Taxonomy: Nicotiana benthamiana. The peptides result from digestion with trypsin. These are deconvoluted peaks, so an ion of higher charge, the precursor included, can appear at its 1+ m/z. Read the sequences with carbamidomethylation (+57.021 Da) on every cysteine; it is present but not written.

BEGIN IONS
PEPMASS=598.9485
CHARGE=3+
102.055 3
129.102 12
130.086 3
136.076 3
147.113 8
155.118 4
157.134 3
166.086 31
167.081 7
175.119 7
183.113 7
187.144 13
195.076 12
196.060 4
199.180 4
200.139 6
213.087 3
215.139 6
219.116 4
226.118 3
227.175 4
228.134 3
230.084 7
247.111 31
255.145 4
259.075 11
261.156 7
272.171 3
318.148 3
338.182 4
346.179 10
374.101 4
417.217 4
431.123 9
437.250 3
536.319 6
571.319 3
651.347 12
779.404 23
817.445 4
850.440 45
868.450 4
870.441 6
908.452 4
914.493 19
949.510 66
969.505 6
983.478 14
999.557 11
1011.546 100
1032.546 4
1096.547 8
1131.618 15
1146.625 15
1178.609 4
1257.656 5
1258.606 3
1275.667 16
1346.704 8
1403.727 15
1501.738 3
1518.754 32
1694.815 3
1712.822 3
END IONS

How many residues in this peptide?
The peptide is 16 residues long.

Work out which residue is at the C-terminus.
Lysine (K)

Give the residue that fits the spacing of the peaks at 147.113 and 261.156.
The peaks are 114.043 apart, matching asparagine (N) with residue mass 114.043.

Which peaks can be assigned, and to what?
y1 +K at 147.113, y2 +N at 261.156, y9 at 999.557, y10 +F at 1146.625, y11 +E at 1275.667, y12 +A at 1346.704, y13 +G at 1403.727, y14 +D at 1518.754, y1-H2O at 129.102, y1-NH3 at 130.086, y11-H2O at 1257.656, y14-NH3 at 1501.738, b2-CH4SO at 213.087, b2-H2O at 259.075, b3-H2O at 374.101, b4-H2O at 431.123, a1 at 102.055

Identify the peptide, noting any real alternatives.
1) EM[+15.9949]DGAEFGDRPITVNK: 0.99

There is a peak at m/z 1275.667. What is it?
For m/z 1275.667, the assignment is y11: the last 11 residues (EFGDRPITVNK), charge 1+.